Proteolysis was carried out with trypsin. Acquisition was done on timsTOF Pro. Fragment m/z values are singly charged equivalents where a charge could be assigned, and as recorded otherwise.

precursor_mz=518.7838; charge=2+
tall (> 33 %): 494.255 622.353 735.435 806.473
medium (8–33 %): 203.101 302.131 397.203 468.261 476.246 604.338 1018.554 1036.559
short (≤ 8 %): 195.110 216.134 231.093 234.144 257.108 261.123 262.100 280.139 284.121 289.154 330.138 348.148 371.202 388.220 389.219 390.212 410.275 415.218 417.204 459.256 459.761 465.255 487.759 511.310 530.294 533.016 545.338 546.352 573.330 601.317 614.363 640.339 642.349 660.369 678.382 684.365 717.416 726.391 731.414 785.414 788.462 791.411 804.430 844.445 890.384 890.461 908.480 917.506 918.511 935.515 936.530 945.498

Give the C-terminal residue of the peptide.
K = lysine.

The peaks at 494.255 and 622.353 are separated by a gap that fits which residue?
The step is 128.098; lysine (K) has residue mass 128.095 and matches it.

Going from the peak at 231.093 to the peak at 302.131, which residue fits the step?
They sit 71.038 apart, and that matches alanine (A) (residue mass 71.037).

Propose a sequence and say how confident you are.
* TEALKPYSK - 99%

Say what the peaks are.
y2 234.14; y3 397.20; y4 494.26; y5 622.35; y6 735.44; y7 806.47; y8 935.52; y8^2+ 468.26; b2 231.09; b3 302.13; b4 415.22; b8 890.46; y2-18 216.13; y4-18 476.25; y5-18 604.34; y6-18 717.42; y7-18 788.46; y8-18 917.51; y8-18^2+ 459.26; b3-18 284.12; b7-18 785.41; a2 203.10; precursor 1036.56; int PY 261.12; int KPY 389.22; int ALKP 410.28